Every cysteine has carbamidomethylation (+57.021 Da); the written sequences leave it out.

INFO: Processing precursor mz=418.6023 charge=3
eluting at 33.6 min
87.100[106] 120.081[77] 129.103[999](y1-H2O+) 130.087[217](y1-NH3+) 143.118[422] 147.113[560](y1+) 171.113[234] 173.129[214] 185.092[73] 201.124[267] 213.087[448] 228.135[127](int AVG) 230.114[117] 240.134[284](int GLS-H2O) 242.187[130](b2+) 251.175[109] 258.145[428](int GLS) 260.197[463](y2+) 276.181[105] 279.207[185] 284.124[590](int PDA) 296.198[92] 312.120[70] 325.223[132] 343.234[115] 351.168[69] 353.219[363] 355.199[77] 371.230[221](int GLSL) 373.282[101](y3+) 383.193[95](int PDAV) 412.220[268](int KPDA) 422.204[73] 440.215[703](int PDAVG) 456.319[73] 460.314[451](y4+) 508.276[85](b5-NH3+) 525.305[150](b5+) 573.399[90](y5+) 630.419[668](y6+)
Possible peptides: {"IKPDAVGLSLIK": "99%"}
Mods: none
Molecular formula: C58H104N14O16
Calculated mass: 1252.7755 Da
Precursor error: +7.6 ppm
Backbone bonds with an ion: 8 of 11
Source protein: Glycerol-3-phosphate dehydrogenase [NAD(+)] (Gpdh, O96558)
Residues: 110-121

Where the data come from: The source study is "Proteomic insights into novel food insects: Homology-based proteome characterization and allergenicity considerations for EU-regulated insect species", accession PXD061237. Conditions of this sample: material: dried whole insect powder. Digested with trypsin. Acquired on Q Exactive HF.